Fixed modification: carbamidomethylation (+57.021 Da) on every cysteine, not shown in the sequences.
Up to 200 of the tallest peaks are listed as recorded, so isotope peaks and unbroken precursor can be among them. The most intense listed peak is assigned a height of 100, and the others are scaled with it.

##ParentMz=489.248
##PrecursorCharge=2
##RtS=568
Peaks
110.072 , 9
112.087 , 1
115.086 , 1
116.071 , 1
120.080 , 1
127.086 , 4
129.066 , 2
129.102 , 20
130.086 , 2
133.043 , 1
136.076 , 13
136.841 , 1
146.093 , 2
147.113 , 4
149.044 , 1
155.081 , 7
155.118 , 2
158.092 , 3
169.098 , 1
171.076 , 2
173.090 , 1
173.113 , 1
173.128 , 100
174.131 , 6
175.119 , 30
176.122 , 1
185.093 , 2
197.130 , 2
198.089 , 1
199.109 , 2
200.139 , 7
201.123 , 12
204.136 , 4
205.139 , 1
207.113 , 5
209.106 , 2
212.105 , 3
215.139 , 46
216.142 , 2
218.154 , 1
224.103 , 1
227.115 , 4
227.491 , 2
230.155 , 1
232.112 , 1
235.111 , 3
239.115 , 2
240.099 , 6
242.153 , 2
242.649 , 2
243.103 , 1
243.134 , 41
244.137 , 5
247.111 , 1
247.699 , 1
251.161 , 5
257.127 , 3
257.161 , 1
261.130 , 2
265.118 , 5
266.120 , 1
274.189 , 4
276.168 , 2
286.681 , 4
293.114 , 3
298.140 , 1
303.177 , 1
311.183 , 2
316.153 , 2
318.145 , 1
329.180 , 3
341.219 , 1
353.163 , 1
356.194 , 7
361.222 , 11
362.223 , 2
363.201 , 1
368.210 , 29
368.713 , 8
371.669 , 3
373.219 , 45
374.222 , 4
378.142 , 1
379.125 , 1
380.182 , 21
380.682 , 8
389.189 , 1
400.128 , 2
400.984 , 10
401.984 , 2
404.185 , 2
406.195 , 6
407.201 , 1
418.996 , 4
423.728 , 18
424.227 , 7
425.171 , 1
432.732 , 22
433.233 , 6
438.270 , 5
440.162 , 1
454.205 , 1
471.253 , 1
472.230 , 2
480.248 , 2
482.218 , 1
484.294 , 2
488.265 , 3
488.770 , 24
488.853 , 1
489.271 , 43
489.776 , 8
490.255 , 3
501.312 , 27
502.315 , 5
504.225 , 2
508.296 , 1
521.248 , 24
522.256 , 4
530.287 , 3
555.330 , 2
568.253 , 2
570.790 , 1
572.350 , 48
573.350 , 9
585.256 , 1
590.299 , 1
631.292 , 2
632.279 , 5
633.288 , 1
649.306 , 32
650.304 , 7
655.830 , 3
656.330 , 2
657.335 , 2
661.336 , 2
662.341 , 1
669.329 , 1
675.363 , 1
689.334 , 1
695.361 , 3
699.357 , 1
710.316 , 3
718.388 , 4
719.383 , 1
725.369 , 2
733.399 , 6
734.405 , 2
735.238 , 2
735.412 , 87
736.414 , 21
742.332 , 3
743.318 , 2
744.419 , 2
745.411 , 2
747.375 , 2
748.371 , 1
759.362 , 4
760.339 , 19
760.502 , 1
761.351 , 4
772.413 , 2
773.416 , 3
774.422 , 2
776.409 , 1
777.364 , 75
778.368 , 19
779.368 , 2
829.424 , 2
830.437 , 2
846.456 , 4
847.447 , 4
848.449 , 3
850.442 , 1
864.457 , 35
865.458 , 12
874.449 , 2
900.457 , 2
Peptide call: SIQQCSVR
How sure: 99%
Competing matches: none
Modified residues: only the fixed ones
Formula: C38H68N14O14S
Theoretical neutral mass: 976.4760 Da
Explained intensity: 32%
Backbone bonds with an ion: 6 of 7
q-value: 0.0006
Precursor neutral mass: 976.481 Da
Fragment ions: imm. R-NH3 = 112.087, imm. C(cam) = 133.043, y_1-NH3 = 158.092, a_2 = 173.128, a_2 isotope = 174.131, y_1 = 175.119, y_1 isotope = 176.122, b_2 = 201.123, y_2-NH3 = 257.161, y_4++ = 261.130, y_2 = 274.189, y_5-H2O++ = 316.153, b_3 = 329.180, y_3 = 361.222, y_3 isotope = 362.223, y_6-H2O++ = 380.182, y_6-H2O++ isotope = 380.682, y_6++ = 389.189, y_4-NH3 = 504.225, y_4 = 521.248, y_4 isotope = 522.256, y_5-H2O = 631.292, y_5-NH3 = 632.279, y_5-NH3 isotope = 633.288, y_5 = 649.306, y_5 isotope = 650.304, y_6-H2O = 759.362, y_6-NH3 = 760.339, y_6 = 777.364, y_6 isotope = 778.368, y_6 2nd isotope = 779.368
Probably co-isolated: IEYAKPTR (2+), giving b_2 = 243.134, y_2 = 276.168, y_3 = 373.219, b_3 = 406.195, y_4 = 501.312, y_5 = 572.350, y_6 = 735.412, y_7 = 864.457

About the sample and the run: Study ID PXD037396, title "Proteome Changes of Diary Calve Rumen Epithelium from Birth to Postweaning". Sample from Bos taurus. Sample details: strain: Holstein; material: rumen epithelium. The proteins were cleaved with trypsin. MS/MS on Q Exactive HF, fragmentation by HCD.